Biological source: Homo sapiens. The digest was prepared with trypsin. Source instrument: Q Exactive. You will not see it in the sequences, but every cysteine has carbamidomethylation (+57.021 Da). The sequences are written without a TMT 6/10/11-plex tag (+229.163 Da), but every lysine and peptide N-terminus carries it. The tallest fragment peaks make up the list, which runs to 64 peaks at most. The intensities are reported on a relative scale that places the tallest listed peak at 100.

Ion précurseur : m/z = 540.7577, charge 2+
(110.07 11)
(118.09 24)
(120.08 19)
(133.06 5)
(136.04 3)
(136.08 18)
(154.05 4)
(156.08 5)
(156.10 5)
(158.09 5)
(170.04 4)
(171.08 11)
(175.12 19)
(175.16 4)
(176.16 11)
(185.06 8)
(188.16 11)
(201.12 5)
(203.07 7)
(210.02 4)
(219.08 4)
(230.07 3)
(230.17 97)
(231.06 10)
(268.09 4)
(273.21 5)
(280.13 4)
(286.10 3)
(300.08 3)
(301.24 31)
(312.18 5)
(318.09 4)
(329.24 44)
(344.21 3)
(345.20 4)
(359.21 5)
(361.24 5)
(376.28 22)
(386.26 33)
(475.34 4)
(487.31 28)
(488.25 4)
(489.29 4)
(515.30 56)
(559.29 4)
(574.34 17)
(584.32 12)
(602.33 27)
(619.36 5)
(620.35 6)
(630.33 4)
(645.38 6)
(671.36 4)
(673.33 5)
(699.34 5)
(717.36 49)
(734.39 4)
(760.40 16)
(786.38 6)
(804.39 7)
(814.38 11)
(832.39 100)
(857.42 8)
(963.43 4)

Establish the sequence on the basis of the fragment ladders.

For precursor m/z 540.7577 and charge 2+: neutral mass 1079.501 Da.

Take a proton (1.007) as the start and read the b series from the N-terminus:
b1 329.24: +328.23 = V with the terminal +229.16
b2 386.26: +57.02 = G
b3 515.30: +129.04 = E
b4 602.33: +87.03 = S
b5 717.36: +115.03 = a gap consistent with D
b6 832.39: +115.03 = a gap consistent with D
b7 963.43: +131.04 = M
Interval from the last b ion to the full peptide (MH+ less H2O): 99.07 = V

These singly charged ions give only part of the sequence: VGES(115.03 Da)(115.03 Da)MV.

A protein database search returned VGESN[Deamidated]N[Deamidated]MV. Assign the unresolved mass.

The gap of 115.03 is N[Deamidated], calculated 115.027.
The gap of 115.03 is N[Deamidated], calculated 115.027.
Peptide mass: 1079.501 Da (calculated).

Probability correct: 99%
Peak annotations: 118.09 y1, 329.24 b1, 386.26 b2, 515.30 b3, 602.33 b4, 717.36 b5, 832.39 b6, 963.43 b7, 584.32 b4-H2O, 699.34 b5-H2O, 814.38 b6-H2O, 301.24 a1, 487.31 a3, 574.34 a4, 804.39 a6, 185.06 int(SN[Deamidated]-H2O), 203.07 int(SN[Deamidated]), 231.06 int(N[Deamidated]N[Deamidated]), 300.08 int(SN[Deamidated]N[Deamidated]-H2O), 318.09 int(SN[Deamidated]N[Deamidated]), 230.17 whole tag